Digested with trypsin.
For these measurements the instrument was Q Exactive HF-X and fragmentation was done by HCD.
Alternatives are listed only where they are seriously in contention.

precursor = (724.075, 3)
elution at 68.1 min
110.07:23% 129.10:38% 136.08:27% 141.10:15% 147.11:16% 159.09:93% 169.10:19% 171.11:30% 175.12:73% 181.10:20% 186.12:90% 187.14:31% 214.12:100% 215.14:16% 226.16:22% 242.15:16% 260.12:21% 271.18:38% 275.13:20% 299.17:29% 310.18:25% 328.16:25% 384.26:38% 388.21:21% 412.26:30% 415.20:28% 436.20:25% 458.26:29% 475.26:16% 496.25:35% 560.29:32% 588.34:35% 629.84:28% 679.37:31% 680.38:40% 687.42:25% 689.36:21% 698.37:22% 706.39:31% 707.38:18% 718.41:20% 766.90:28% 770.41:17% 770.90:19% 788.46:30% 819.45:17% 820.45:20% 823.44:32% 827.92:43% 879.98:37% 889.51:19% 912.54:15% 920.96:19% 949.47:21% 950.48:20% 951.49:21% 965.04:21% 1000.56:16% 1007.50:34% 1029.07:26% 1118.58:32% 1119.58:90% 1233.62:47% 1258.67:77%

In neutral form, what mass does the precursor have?
In daltons, 2169.203, from (m/z − 1.00728) × 3.

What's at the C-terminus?
R (arginine).

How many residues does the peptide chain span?
Residues: 21.

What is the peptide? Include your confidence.
LGAGLILHHPSGQTTVLSNVR, 0.99

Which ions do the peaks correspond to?
y1: 175.12
y4: 475.26
y5: 588.34
y6: 687.42
y7: 788.46
y8: 889.51
y12: 1258.67
y12^2: 629.84
y13^2: 698.37
y14^2: 766.90
y15^2: 823.44
y16^2: 879.98
y18^2: 965.04
y19^2: 1000.56
y20^2: 1029.07
b2: 171.11
b3: 242.15
b4: 299.17
b5: 412.26
b9: 912.54
y13-H2O^2: 689.36
a4: 271.18
a5: 384.26
LHH internal: 388.21
Imm-H: 110.07
Likely interfering peptide: NVNPAMTSEEILK/2 at m/z 723.37, with y1 147.11, b2 214.12, b3 328.16, b5 496.25, y7 819.45, y8 950.48, y10 1118.58